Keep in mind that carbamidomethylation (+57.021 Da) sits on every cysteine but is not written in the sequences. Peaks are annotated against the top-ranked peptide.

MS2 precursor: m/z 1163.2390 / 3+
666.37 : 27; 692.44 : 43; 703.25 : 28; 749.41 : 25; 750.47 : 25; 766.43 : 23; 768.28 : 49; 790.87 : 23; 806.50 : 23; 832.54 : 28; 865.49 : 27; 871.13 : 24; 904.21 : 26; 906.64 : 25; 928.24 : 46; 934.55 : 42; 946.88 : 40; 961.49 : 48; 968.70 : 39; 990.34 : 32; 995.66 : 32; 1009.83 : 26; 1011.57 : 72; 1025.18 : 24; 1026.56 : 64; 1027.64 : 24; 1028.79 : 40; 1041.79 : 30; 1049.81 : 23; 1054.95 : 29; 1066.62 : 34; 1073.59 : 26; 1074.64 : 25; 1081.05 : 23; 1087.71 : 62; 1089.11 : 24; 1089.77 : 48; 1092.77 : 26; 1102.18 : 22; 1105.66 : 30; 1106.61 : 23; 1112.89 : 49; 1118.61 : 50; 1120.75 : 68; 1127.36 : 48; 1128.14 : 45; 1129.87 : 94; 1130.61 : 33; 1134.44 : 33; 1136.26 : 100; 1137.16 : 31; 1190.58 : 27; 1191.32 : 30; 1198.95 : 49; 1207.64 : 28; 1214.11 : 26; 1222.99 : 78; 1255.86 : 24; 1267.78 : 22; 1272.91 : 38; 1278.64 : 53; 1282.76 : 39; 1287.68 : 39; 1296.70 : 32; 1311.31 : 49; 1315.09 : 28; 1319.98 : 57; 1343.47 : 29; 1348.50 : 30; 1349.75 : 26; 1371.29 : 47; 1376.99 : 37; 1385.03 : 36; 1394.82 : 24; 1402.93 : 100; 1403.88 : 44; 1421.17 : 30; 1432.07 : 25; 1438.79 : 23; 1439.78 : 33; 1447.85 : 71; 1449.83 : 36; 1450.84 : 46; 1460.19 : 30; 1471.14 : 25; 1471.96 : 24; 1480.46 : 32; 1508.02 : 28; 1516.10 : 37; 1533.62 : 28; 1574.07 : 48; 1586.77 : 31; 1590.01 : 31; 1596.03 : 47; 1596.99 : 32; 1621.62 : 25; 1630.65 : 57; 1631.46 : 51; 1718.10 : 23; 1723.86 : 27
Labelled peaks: b6-NH3 at 666.37, y7 at 832.54, y15(2+) at 928.24, b16(2+) at 946.88, y8 at 961.49, y25(3+) at 1011.57, y9 at 1089.77, b18(2+) at 1092.77, y20(2+) at 1214.11, y21(2+) at 1278.64, y23(2+) at 1402.93, y26(2+) at 1574.07, y13 at 1596.03, y13 iso1 at 1596.99, y27(2+) at 1630.65, y14 at 1723.86
Rank 1: QVLDNLTM(+15.99)EKSDLEMQYETLQEELMALKK as its M+1 isotope (likely, 65%); alternatively Q(+0.98)VLDNLTM(+15.99)EKSDLEMQYETLQEELMALKK (long shot, 10%); alternatively QVLDN(+0.98)LTM(+15.99)EKSDLEMQYETLQEELMALKK (long shot, 10%)
From protein: Keratin, type I cytoskeletal 9 (KRT9, P35527)
Organism: Homo sapiens
Observed mass: 3486.695 Da (M+1 peak)

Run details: Sample origin: Homo sapiens. The sample: material: blood plasma, immunodepleted of 14 abundant proteins. The protease used was trypsin. Setup: LTQ Orbitrap Elite, CID. Expect fragment mass errors of up to 0.5 m/z.